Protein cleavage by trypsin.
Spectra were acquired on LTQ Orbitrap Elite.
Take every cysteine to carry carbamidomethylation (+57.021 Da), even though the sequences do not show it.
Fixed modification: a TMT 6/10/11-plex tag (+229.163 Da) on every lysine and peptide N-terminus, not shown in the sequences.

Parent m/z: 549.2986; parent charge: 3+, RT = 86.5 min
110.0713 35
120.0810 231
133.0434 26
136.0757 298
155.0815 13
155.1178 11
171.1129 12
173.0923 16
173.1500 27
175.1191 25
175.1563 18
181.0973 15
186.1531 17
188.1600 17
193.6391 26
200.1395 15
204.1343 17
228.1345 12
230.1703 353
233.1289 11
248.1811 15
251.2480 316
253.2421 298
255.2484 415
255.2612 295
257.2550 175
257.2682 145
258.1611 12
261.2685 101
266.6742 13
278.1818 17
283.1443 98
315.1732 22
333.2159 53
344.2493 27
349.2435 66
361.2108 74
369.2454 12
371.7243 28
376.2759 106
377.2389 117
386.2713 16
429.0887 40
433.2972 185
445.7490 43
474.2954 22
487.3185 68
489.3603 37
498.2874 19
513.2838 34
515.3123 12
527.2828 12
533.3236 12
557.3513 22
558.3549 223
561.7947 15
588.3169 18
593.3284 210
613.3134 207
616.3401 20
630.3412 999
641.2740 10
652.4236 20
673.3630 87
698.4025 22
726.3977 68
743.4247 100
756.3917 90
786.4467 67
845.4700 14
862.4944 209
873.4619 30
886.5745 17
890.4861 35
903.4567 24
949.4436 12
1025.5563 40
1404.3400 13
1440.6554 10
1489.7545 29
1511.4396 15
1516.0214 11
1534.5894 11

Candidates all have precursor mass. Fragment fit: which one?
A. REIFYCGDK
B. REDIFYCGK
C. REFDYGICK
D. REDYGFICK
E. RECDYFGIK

B (REDIFYCGK). b and y ion matches: 5 for A, 14 for B, 5 for C, 6 for D and 6 for E.

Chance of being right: 99%
Peaks accounted for: 120.08 -> Imm-F; 133.04 -> Imm-C(cam); 136.08 -> Imm-Y; 193.64 -> b1^2; 230.17 -> whole tag; 258.16 -> b2^2; 376.28 -> y1; 386.27 -> b1; 433.30 -> y2; 445.75 -> b5^2; 487.32 -> a2; 498.29 -> b2-17; 515.31 -> b2; 527.28 -> b6^2; 593.33 -> y3; 613.31 -> b3-17; 630.34 -> b3; 726.40 -> b4-17; 743.42 -> b4; 756.39 -> y4; 862.49 -> a5; 873.46 -> b5-17; 890.49 -> b5; 903.46 -> y5